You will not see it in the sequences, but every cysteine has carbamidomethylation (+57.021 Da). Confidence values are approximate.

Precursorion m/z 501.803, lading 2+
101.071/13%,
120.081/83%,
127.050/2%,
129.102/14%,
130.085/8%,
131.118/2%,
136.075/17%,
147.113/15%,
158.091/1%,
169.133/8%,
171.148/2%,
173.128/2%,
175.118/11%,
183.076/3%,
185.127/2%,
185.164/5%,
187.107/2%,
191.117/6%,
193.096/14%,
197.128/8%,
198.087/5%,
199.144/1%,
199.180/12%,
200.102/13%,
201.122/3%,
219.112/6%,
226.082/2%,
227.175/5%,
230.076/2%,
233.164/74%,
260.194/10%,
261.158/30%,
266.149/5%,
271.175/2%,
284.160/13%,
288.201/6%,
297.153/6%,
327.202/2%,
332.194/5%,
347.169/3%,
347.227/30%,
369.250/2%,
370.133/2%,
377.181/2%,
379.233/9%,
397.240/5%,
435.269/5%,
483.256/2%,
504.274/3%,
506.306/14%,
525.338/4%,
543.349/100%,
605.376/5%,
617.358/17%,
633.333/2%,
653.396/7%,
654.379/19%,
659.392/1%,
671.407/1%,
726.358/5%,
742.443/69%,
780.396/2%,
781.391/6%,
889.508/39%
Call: IFAQPVSLK
Est. probability: 0.99
Other possibilities: none close
Elemental formula: C48H79N11O12 | Calculated mass: 1001.5910 Da | Intensity explained: 78% | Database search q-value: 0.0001 | Species: Homo sapiens | Order taken from the database: P5-V6
Marked peaks:
101.071	imm. Q
120.081	imm. F
129.102	y_1-H2O
130.085	y_1-NH3
147.113	y_1
169.133	internal PV-CO
173.128	internal SL-CO
187.107	internal VS
191.117	internal FA-CO
197.128	internal PV
200.102	internal AQ
201.122	internal SL
219.112	internal FA
233.164	a_2
260.194	y_2
261.158	b_2
266.149	internal PVS-H2O
284.160	internal PVS
297.153	internal AQP
327.202	y_6-H2O++
332.194	b_3
347.169	internal FAQ
347.227	y_3
397.240	internal PVSL
525.338	y_5-H2O
543.349	y_5
653.396	y_6-H2O
654.379	y_6-NH3
671.407	y_6
742.443	y_7
889.508	y_8

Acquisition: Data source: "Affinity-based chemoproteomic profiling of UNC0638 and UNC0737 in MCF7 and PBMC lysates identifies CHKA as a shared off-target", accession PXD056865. Origin (species): Homo sapiens. Sample details: strain: peripheral blood mononuclear cells; material: whole cell lysate; extract: affinity pull-down on immobilised UNC0965 (biotinylated UNC0638). Proteolytic enzyme: trypsin. Analysis was carried out on Q Exactive. The peak lists were processed by MaxQuant, which moves fragments of known charge to their 1+ m/z.